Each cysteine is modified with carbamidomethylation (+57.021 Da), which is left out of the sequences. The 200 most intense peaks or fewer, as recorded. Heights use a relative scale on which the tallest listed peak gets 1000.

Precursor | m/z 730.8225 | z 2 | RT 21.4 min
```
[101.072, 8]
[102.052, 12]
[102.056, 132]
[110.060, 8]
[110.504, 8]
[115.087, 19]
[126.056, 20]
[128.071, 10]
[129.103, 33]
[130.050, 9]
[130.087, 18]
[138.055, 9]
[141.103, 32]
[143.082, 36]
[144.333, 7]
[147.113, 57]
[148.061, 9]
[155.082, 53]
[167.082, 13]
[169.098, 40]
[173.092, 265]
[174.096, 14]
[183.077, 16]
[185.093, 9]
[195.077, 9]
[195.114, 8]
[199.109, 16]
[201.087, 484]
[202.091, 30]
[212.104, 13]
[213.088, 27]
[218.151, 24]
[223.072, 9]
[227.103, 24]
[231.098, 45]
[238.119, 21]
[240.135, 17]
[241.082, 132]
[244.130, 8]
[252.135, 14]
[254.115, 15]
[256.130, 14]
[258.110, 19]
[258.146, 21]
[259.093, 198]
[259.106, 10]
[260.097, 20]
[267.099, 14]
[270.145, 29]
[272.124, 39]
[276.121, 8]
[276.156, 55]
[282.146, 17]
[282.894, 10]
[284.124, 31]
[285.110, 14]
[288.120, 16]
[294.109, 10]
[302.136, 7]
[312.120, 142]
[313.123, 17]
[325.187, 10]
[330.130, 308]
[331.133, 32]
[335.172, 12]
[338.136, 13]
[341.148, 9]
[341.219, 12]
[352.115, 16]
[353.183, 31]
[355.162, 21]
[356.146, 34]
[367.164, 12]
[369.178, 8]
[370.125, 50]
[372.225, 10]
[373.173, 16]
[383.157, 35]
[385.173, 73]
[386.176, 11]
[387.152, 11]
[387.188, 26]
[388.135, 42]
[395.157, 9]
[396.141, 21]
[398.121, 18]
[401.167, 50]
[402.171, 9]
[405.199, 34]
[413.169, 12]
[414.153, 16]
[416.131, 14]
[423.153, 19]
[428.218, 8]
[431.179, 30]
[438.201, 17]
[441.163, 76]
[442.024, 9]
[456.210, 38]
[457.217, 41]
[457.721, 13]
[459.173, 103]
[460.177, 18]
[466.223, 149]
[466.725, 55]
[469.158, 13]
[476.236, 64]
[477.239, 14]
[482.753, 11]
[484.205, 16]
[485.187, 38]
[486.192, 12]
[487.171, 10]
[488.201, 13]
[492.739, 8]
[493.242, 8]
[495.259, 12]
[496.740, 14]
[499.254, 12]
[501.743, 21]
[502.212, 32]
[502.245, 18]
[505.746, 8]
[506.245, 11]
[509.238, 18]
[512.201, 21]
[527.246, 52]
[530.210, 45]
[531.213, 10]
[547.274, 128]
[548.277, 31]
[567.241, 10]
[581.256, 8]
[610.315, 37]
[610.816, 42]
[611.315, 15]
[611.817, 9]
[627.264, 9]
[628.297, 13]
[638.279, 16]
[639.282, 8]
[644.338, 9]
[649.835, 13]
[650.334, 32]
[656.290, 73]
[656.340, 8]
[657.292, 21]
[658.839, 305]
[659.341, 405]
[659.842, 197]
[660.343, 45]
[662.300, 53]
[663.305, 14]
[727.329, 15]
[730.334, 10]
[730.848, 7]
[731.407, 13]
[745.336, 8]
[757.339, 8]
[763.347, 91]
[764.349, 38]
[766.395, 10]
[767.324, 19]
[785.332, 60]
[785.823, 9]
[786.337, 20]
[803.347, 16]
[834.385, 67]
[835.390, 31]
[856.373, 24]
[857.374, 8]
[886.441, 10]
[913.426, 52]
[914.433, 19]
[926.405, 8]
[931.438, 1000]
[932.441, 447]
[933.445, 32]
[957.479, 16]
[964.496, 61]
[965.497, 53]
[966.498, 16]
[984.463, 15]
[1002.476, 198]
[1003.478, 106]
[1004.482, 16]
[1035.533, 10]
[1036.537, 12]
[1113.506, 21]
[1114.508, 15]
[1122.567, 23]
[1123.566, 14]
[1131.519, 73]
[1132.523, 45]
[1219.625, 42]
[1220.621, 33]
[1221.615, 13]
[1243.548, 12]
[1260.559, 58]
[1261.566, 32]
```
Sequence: none found
Neutral mass: 1459.630 Da

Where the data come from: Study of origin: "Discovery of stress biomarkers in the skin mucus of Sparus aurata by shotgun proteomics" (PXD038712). The sample was obtained from Sparus aurata. Sample details: material: skin mucus; treatment: hypoxia. The proteins underwent trypsin digestion. What were the spectra measured on? Q Exactive.